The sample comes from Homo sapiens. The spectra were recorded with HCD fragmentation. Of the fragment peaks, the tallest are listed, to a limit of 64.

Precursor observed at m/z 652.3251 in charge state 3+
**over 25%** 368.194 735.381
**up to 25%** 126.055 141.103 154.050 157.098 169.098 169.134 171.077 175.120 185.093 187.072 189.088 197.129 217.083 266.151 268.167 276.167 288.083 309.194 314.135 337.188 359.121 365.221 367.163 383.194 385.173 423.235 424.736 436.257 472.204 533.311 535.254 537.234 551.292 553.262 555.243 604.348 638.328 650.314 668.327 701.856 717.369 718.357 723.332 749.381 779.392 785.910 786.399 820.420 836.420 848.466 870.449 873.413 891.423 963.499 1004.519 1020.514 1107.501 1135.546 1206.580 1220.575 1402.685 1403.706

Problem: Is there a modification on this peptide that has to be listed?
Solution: No, there is none to report.

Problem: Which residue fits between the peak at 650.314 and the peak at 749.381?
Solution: A gap of 99.067 fits valine (V), residue mass 99.068.

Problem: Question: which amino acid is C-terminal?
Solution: R, that is, arginine.

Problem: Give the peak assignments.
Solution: 175.12 -> y_1, 276.17 -> y_2, 423.24 -> y_3, 551.29 -> y_4, 638.33 -> y_5, 735.38 -> y_6, 368.19 -> y_6^2+, 848.47 -> y_7, 424.74 -> y_7^2+, 963.50 -> y_8, 1020.51 -> y_9, 1135.55 -> y_10, 1206.58 -> y_11, 1402.69 -> y_13, 701.86 -> y_13^2+, 785.91 -> y_15^2+, 217.08 -> b_2, 314.14 -> b_3, 385.17 -> b_4, 553.26 -> b_6, 650.31 -> b_7, 749.38 -> b_8, 820.42 -> b_9, 1107.50 -> b_12, 1220.58 -> b_13, 717.37 -> y_6-H2O, 718.36 -> y_6-NH3, 367.16 -> b_4-H2O, 535.25 -> b_6-H2O, 189.09 -> a_2, 141.10 -> int. PA-CO, 157.10 -> int. PS-CO, 169.10 -> int. PA, 169.13 -> int. PV-CO, 185.09 -> int. PS, 187.07 -> int. AD, 197.13 -> int. PV, 266.15 -> int. PAP, 268.17 -> int. APV, 288.08 -> int. DGD, 337.19 -> int. PAPA, 359.12 -> int. ADGD, 365.22 -> int. PAPV, 383.19 -> int. PVAD, 436.26 -> int. PAPVA, 533.31 -> int. PAPAPV, 555.24 -> int. PVADGD

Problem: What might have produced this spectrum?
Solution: SEPAPAPVADGDIPSQFTR (prob. 0.99)

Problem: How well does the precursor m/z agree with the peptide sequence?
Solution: Calc. m/z 652.3217, error +5.2 ppm.

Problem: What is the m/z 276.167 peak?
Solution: The annotation at m/z 276.167 is y_2, which stands for the last 2 residues (TR), charge 1+.

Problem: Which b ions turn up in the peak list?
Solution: b2, b3, b4, b6, b7, b8, b9, b12 and b13.